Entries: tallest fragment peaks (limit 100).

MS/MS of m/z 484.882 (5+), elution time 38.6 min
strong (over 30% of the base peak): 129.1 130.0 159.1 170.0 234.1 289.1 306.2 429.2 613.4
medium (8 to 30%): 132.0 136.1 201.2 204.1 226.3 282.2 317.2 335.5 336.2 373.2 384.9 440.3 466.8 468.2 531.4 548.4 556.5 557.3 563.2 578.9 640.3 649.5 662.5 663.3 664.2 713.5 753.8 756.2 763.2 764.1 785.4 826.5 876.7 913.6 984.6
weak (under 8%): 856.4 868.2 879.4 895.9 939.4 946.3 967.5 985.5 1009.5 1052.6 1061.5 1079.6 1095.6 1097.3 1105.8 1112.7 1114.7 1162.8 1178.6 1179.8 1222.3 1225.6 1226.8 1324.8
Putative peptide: WFPTHVQVTVLQAKDLKPKGK (confident, 99%)
Mods: none
Chemical formula: C114H182N30O28
Intensity explained: 42%
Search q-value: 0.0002
From protein: Rab11 family-interacting protein 2 (Rab11fip2, G3XA57)
Protein positions: 10-30
Organism: Mus musculus
Neutral mass: 2419.374 Da
Identified fragments: 129.1 = y1-H2O, 429.2 = y4, 159.1 = imm W, 613.4 = y11^2, 306.2 = a2, 713.5 = y13^2, 763.2 = y14^2, 664.2 = y18^3, 663.3 = y12^2, 204.1 = y2, 785.4 = y7, 335.5 = b5^2 or y6^2, 384.9 = b6^2, 984.6 = y9, 876.7 = y16^2, 913.6 = y8, 985.5 = y9+i, 879.4 = b7-NH3, 1225.6 = y11, 1079.6 = b9-NH3, 1095.6 = y10-NH3, 1112.7 = y10, 1178.6 = b10-NH3, 1179.8 = b10-NH3+i, 1324.8 = y12, 1226.8 = y11+i

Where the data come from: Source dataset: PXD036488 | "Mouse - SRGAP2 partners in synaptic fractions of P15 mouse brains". In terms of species, the sample is from Mus musculus. Sample conditions: strain: Swiss; material: brain synaptic membrane fraction; time: postnatal day 15; extract: co-immunoprecipitation, on-bead tryptic digest. Proteins were digested with trypsin. Tandem mass spectra were obtained on Orbitrap Fusion by means of HCD fragmentation. Fragment m/z values are accurate only to about 0.5.